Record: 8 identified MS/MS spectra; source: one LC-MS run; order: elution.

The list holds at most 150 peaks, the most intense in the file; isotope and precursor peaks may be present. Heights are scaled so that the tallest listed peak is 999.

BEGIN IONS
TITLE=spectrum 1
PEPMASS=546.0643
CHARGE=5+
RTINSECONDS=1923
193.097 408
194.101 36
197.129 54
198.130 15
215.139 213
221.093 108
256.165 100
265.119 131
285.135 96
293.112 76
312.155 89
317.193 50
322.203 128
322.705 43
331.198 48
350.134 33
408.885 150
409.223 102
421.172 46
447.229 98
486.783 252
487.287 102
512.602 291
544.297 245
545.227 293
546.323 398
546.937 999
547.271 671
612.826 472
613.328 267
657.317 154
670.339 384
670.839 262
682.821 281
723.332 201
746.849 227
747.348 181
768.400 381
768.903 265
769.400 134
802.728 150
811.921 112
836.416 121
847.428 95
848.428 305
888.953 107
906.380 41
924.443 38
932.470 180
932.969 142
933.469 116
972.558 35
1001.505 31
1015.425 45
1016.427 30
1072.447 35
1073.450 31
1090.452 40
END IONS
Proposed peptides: {"TGYEQFHSGPSPVDHDSLESKRPR": 0.90}
Modifications: none
Error: +0.2 ppm
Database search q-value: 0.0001
Identified fragments:
  193.10 internal GY-CO
  194.10 internal GY-CO+i
  197.13 internal PV
  198.13 internal PV+i
  215.14 y5³⁺
  221.09 internal GY
  265.12 internal YE-CO
  285.14 internal FH
  293.11 internal YE
  312.16 internal PVD
  322.20 y5²⁺
  322.71 y5²⁺+i
  350.13 internal GYE
  408.89 y10³⁺
  409.22 y10³⁺+i
  421.17 internal YEQ
  447.23 y11³⁺
  486.78 y8²⁺
  487.29 y8²⁺+i
  512.60 y13³⁺
  544.30 y9²⁺
  612.83 y10²⁺
  613.33 y10²⁺+i
  670.34 y11²⁺
  670.84 y11²⁺+i
  768.40 y13²⁺
  768.90 y13²⁺+i
  769.40 y13²⁺+2i
  811.92 y14²⁺
  888.95 y16²⁺
  932.47 y17²⁺
  932.97 y17²⁺+i
  933.47 y17²⁺+2i
  972.56 y8

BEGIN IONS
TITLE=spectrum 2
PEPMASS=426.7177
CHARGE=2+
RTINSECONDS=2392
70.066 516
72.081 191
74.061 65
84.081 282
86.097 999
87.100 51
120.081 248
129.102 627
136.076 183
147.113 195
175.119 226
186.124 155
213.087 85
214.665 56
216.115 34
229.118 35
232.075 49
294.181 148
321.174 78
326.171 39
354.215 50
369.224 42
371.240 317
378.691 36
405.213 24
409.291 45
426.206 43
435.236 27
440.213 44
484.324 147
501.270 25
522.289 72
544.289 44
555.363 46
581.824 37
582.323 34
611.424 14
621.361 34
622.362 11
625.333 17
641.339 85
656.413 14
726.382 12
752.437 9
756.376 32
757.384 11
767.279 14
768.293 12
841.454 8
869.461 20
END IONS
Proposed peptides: {"GCAVVEFK": 0.95}
Modifications: none
Error: -0.3 ppm
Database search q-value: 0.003
Identified fragments:
  72.08 immonium V
  84.08 immonium K-NH3
  120.08 immonium F
  129.10 y1-H2O
  147.11 y1
  232.08 b3
  294.18 y2
  405.21 y3-H2O
  522.29 y4
  621.36 y5
  622.36 y5+i

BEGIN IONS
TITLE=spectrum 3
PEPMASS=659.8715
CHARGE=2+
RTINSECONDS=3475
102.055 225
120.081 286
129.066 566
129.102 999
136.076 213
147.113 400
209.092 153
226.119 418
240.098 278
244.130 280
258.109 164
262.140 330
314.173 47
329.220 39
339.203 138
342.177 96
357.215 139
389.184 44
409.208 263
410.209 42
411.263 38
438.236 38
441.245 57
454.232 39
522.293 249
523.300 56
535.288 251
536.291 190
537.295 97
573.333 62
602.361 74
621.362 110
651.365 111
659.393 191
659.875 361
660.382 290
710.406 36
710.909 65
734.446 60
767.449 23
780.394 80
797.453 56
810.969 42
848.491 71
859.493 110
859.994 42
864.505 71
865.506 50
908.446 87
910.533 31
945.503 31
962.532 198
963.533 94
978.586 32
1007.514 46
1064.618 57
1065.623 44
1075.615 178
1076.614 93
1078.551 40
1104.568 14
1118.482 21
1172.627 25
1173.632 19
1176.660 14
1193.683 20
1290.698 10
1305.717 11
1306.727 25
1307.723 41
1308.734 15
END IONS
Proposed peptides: {"DKLNNLVLFDK": 0.99}
Modifications: none
Error: -0.6 ppm
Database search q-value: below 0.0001
Identified fragments:
  120.08 immonium F
  129.10 y1-H2O
  147.11 y1
  226.12 b2-H2O
  244.13 b2
  262.14 y2
  329.22 a3
  339.20 b3-H2O
  342.18 internal LNN
  357.22 b3
  409.21 y3
  410.21 y3+i
  441.25 internal NNLV
  454.23 b4-NH3
  522.29 y4
  523.30 y4+i
  602.36 y10²⁺
  621.36 y5
  651.37 parent-NH3²⁺
  659.88 parent²⁺
  660.38 parent²⁺+i
  734.45 y6
  797.45 b7
  848.49 y7
  910.53 b8
  945.50 y8-NH3
  962.53 y8
  963.53 y8+i
  1075.62 y9
  1076.61 y9+i
  1172.63 b10
  1173.63 b10+i
Probable co-eluting peptide: ELAVQIYEEAR (2+, m/z 660.84): b3 314.17, y6 780.39, y7 908.45, y8 1007.51, y9 1078.55

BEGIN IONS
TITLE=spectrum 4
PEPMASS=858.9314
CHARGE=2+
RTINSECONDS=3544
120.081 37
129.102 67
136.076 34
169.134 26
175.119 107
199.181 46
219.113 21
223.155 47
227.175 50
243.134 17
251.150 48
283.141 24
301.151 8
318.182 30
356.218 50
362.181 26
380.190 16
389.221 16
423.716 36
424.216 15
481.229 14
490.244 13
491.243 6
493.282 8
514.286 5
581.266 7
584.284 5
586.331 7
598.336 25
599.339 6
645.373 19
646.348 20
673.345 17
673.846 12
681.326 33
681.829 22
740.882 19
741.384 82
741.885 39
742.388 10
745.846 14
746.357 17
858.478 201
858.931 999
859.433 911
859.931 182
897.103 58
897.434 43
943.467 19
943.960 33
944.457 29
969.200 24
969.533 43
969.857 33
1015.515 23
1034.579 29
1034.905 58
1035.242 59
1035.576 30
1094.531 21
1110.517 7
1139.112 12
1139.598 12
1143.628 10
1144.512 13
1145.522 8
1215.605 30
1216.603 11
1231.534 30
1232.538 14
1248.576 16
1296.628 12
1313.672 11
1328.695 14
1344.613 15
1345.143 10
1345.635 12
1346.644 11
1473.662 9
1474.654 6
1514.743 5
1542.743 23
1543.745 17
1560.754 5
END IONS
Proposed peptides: {"LLEISAEDAERWER": 0.99}
Modifications: none
Error: +0.2 ppm
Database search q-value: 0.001
Identified fragments:
  175.12 y1
  199.18 a2
  227.18 b2
  356.22 b3
  481.23 y7²⁺
  490.24 y3
  491.24 y3+i
  581.27 y9²⁺
  646.35 y4
  681.33 y11²⁺
  681.83 y11²⁺+i
  745.85 y12²⁺
  858.93 parent²⁺
  859.43 parent²⁺+i
  859.93 parent²⁺+2i
  1144.51 y9-NH3
  1145.52 y9-NH3+i
  1231.53 y10-NH3
  1232.54 y10-NH3+i
  1344.61 y11-NH3
  1473.66 y12-NH3
  1474.65 y12-NH3+i
  1514.74 a13
  1542.74 b13
  1543.75 b13+i

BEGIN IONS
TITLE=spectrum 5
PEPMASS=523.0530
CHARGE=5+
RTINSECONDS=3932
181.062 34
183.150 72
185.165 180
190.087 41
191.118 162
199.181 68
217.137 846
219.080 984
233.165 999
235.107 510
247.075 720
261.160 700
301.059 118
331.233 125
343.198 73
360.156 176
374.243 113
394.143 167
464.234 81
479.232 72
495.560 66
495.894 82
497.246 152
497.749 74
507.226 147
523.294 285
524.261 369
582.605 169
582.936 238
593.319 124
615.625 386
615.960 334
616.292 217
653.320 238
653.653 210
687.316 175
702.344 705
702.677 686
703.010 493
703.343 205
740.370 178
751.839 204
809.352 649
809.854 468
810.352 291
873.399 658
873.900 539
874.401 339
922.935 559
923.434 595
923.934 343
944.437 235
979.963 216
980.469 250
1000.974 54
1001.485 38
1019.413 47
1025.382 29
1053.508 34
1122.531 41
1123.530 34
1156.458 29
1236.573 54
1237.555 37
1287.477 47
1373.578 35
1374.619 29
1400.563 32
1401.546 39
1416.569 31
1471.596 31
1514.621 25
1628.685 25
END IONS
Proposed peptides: {"FDMIFIVKDEHNEERDMMLAK": 0.99}
Modifications: none
Error: +0.2 ppm
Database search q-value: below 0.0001
Identified fragments:
  219.08 internal DM-CO
  233.17 internal IF-CO
  235.11 a2
  247.08 internal DM
  261.16 internal IF
  331.23 y3
  343.20 internal VKD
  360.16 internal DMI
  374.24 internal IFI
  394.14 b3
  479.23 a4
  497.25 y8²⁺
  497.75 y8²⁺+i
  507.23 b4
  582.61 y14³⁺
  582.94 y14³⁺+i
  593.32 y5
  615.63 y15³⁺
  615.96 y15³⁺+i
  616.29 y15³⁺+2i
  653.32 y16³⁺
  653.65 y16³⁺+i
  687.32 y11²⁺
  702.34 y17³⁺
  702.68 y17³⁺+i
  703.01 y17³⁺+2i
  703.34 y17³⁺+3i
  751.84 y12²⁺
  809.35 y13²⁺
  809.85 y13²⁺+i
  810.35 y13²⁺+2i
  873.40 y14²⁺
  873.90 y14²⁺+i
  874.40 y14²⁺+2i
  922.94 y15²⁺
  923.43 y15²⁺+i
  923.93 y15²⁺+2i
  1122.53 y9
  1123.53 y9+i
  1236.57 y10

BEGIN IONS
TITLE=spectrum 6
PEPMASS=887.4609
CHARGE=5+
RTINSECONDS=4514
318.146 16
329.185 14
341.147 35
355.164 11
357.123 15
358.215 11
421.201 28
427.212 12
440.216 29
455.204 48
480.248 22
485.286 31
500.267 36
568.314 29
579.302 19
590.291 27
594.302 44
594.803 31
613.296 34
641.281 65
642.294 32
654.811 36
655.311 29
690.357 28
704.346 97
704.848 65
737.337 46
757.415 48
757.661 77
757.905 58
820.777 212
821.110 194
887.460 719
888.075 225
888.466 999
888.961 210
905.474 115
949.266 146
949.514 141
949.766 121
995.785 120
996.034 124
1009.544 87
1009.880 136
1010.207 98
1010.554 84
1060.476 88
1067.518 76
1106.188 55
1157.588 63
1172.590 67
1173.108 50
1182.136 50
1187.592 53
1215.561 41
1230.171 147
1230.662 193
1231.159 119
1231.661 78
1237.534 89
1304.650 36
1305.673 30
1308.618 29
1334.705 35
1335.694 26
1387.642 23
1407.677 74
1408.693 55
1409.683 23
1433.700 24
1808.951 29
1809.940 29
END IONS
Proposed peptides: {"GYPHWPARVDEVPDGAVKPPTNKLPIFFFGTHETAFLGPK": 0.90}
Modifications: none
Error: -2.6 ppm
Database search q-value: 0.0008
Identified fragments:
  318.15 b3
  341.15 internal PDGA
  358.22 y7-H2O²⁺
  421.20 internal PHW
  427.21 a4
  440.22 internal PDGAV
  455.20 b4
  500.27 y9²⁺
  568.31 internal PDGAVK
  579.30 y11²⁺
  590.29 b10²⁺
  641.28 b5
  654.81 b11²⁺
  655.31 b11²⁺+i
  704.35 b12²⁺
  704.85 b12²⁺+i
  887.46 parent⁵⁺
  1009.54 y28³⁺
  1009.88 y28³⁺+i
  1010.21 y28³⁺+2i
  1157.59 y11
  1173.11 y21-NH3²⁺
  1230.17 y22²⁺
  1230.66 y22²⁺+i
  1231.16 y22²⁺+2i
  1231.66 y22²⁺+3i
  1304.65 y12
  1308.62 b11
  1407.68 b12
  1408.69 b12+i
  1433.70 y13-H2O
  1808.95 y16
  1809.94 y16+i

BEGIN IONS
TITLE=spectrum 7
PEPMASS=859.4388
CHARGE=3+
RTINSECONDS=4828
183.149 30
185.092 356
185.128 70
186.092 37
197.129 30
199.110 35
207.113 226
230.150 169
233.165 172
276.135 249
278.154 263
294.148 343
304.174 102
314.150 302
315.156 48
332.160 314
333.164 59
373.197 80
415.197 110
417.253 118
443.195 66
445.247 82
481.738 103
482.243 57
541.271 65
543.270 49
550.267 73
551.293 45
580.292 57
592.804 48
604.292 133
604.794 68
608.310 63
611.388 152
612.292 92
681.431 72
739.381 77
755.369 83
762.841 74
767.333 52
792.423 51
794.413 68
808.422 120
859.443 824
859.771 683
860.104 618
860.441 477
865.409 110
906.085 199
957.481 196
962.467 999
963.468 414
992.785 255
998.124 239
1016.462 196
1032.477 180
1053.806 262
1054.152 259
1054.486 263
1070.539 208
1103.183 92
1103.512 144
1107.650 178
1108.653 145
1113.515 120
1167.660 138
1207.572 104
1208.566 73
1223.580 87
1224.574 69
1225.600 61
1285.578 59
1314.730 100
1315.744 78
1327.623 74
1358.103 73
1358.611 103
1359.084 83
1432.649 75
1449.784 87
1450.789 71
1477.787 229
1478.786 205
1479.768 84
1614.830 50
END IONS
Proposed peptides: {"LRLIDWGLAEFYHPGQEYNVR": 0.90}
Modifications: none
Error: -1.0 ppm
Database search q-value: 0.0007
Identified fragments:
  332.16 y5-NH3²⁺
  415.20 internal IDW
  481.74 y8²⁺
  482.24 y8²⁺+i
  541.27 y9-H2O²⁺
  550.27 y9²⁺
  551.29 y4
  611.39 b5
  859.44 parent³⁺
  859.77 parent³⁺+i
  860.10 parent³⁺+2i
  860.44 parent³⁺+3i
  865.41 y7
  962.47 y8
  963.47 y8+i
  1032.48 y17-NH3²⁺
  1167.66 b10
  1223.58 y20-NH3²⁺
  1314.73 b11
  1315.74 b11+i
  1449.78 a12
  1450.79 a12+i
  1477.79 b12
  1478.79 b12+i
  1614.83 b13

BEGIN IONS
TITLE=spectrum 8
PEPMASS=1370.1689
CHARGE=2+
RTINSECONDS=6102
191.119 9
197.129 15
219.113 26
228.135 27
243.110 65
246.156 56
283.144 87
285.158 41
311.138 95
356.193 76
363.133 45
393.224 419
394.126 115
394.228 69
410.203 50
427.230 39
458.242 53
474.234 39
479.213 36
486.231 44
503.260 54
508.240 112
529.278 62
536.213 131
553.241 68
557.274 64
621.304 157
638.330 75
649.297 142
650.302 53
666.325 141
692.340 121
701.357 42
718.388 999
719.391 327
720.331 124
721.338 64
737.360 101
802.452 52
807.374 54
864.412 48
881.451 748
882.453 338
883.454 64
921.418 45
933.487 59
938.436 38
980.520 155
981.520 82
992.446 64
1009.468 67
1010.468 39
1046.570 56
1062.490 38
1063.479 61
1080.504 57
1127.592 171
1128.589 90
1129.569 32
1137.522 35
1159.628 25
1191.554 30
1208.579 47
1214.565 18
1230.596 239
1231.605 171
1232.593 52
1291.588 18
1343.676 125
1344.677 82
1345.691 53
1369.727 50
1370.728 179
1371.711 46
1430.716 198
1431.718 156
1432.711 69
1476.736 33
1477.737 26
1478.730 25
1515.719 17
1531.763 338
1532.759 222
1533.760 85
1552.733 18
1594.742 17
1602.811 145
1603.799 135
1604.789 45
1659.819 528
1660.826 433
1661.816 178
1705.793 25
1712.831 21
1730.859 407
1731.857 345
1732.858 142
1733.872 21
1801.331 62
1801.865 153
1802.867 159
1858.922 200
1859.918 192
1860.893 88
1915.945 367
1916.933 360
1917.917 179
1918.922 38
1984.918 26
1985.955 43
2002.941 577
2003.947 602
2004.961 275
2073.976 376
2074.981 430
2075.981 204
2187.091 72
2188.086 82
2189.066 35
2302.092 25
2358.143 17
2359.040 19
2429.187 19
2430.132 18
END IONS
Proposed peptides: {"YFAGNLASGGAAGATSLCFVYPLDFAR": 0.99}
Modifications: none
Error: +2.5 ppm
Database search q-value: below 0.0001
Identified fragments:
  191.12 internal FA-CO
  219.11 internal FA
  228.14 internal NL
  243.11 internal AGN
  246.16 y2
  283.14 a2
  285.16 internal GNL
  311.14 b2
  356.19 internal AGNL
  393.22 y3
  394.23 y3+i
  536.21 b5-NH3
  553.24 b5
  638.33 a6
  649.30 b6-NH3
  650.30 b6-NH3+i
  666.33 b6
  701.36 y6-NH3
  718.39 y6
  719.39 y6+i
  720.33 b7-NH3
  721.34 b7-NH3+i
  737.36 b7
  807.37 b8-NH3
  864.41 y7-NH3
  881.45 y7
  882.45 y7+i
  883.45 y7+2i
  921.42 b10-NH3
  938.44 b10
  980.52 y8
  981.52 y8+i
  992.45 b11-NH3
  1009.47 b11
  1010.47 b11+i
  1062.49 b12-H2O
  1063.48 b12-NH3
  1080.50 b12
  1127.59 y9
  1128.59 y9+i
  1137.52 b13
  1191.55 b14-NH3
  1208.58 b14
  1230.60 y10
  1231.61 y10+i
  1291.59 b15-H2O
  1343.68 y11
  1344.68 y11+i
  1345.69 y11+2i
  1430.72 y12
  1431.72 y12+i
  1432.71 y12+2i
  1531.76 y13
  1532.76 y13+i
  1533.76 y13+2i
  1594.74 b18-H2O
  1602.81 y14
  1659.82 y15
  1660.83 y15+i
  1661.82 y15+2i
  1712.83 y16-H2O
  1730.86 y16
  1731.86 y16+i
  1732.86 y16+2i
  1733.87 y16+3i
  1858.92 y18
  1859.92 y18+i
  1915.95 y19
  1916.93 y19+i
  1985.96 y20-NH3
  2002.94 y20
  2003.95 y20+i
  2004.96 y20+2i
  2187.09 y22
  2188.09 y22+i
  2358.14 y24
  2429.19 y25

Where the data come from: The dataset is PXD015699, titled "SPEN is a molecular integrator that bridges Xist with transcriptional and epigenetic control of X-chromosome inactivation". The sample is from Mus musculus. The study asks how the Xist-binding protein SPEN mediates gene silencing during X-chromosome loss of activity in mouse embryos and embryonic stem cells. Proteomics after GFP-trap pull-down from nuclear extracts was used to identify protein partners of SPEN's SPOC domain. The sample: material: nuclear extract; extract: GFP-trap immunoprecipitate. Proteolysis: trypsin. Recorded with HCD fragmentation (instrument: Q Exactive HF-X).